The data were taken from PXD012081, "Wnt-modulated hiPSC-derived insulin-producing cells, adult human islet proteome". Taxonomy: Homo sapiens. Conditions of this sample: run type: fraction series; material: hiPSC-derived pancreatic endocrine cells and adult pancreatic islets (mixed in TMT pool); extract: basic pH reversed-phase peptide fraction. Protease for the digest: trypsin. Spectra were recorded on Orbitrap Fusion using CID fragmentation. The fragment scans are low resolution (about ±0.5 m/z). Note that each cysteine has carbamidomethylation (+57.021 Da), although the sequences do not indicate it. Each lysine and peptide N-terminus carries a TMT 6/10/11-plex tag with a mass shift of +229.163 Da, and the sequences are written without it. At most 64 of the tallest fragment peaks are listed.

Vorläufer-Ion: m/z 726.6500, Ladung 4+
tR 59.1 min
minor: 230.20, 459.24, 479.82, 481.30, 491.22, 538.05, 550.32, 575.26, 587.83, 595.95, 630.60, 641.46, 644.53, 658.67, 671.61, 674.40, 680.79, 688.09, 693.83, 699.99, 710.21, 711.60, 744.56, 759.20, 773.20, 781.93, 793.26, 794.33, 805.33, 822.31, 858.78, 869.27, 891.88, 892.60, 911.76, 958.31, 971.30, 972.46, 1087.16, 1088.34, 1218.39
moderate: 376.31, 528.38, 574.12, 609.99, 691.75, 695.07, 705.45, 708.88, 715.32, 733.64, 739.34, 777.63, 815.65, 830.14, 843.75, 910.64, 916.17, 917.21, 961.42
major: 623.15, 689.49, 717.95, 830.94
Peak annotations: 376.31 [y1]; 538.05 [y5^2]; 623.15 [y7^2]; 744.56 [y9^2]; 739.34 [y13^3]; 777.63 [y14^3]; 459.24 [b2]; 574.12 [b3]; 689.49 [b4]; 587.83 [b6^2]; 644.53 [b7^2]; 708.88 [b8^2]; 773.20 [b9^2]; 843.75 [b16^3]; 575.26 [b3 13C]
Assignment: NDDDQKIEQDGIKPEDK
Est. probability: 0.99
Modifications: only the fixed ones
Mass error: +0.5 ppm
Backbone bonds with an ion: 10 of 16
Protein: Neuromodulin (GAP43, P17677)
Position in protein: 14-30
Order taken from the database: N1-D2, Q5-K6, G11-I12, K13-D16